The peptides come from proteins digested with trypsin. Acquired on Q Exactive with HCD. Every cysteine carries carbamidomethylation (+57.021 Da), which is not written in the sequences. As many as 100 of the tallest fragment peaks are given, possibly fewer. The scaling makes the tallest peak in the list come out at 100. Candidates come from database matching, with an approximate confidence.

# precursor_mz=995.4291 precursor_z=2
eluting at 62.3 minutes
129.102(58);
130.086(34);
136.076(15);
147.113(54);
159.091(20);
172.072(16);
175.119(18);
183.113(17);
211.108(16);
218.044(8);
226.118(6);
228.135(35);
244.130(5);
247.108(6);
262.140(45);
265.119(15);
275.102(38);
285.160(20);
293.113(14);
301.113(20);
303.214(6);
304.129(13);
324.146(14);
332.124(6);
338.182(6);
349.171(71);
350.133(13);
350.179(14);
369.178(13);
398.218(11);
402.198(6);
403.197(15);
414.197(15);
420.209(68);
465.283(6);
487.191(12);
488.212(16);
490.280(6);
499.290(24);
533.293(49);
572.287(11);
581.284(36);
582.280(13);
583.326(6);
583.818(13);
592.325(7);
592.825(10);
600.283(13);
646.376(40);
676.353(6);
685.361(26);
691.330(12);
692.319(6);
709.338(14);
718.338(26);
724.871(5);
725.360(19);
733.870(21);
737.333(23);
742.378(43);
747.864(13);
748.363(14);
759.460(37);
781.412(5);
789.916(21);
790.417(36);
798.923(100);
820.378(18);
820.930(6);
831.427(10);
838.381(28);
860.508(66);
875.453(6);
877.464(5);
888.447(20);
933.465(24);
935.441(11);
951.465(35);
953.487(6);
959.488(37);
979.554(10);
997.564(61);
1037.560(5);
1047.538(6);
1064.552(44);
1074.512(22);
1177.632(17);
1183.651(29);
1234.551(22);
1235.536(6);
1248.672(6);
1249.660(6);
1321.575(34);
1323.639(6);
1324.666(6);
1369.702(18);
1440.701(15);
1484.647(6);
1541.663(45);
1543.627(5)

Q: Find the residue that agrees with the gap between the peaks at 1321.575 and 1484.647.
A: Measured gap 163.072 versus residue mass 163.063: a match to tyrosine (Y).

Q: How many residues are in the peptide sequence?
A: It has 17 residues.

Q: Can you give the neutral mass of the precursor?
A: 1988.844 Da, found by subtracting 1.00728 from the m/z and multiplying the difference by 2.

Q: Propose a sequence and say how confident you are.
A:
1) EYGVGYSCDAGLHGWYR: very strong, 99%

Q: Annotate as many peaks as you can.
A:
* 175.119 = y1
* 338.182 = y2
* 581.284 = y4
* 718.338 = y5
* 831.427 = y6
* 888.447 = y7
* 959.488 = y8
* 1074.512 = y9
* 1234.551 = y10
* 1321.575 = y11
* 1484.647 = y12
* 1541.663 = y13
* 293.113 = b2
* 350.133 = b3
* 275.102 = b2-H2O
* 332.124 = b3-H2O
* 488.212 = b5-H2O
* 265.119 = a2
* 136.076 = Imm-Y
* 159.091 = Imm-W